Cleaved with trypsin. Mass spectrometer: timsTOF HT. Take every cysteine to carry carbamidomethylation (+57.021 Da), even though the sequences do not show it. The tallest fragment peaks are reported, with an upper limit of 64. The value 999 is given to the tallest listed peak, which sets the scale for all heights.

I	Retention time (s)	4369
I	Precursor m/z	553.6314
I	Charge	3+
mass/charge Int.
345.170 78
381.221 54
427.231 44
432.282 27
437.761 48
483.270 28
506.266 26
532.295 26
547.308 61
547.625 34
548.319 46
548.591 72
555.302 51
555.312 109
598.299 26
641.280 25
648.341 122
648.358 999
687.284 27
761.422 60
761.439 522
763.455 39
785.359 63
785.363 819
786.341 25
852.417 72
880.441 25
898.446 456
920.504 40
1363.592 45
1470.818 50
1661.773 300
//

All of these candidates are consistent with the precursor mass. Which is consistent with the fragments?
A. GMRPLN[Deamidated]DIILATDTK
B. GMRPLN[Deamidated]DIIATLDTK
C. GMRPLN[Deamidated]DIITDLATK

Option C. Ion matches (b and y): 10 for A, 10 for B and 12 for C.

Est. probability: 0.95
Assigned peaks: y4 = 432.282, y5 = 547.308, y6 = 648.358, y7 = 761.439, y7^2 = 381.221, y8^2 = 437.761, y13 = 1470.818, b3 = 345.170, b5 = 555.312, b7 = 785.363, b8 = 898.446, b9^2 = 506.266, b8-18 = 880.441, p-18^3 = 547.625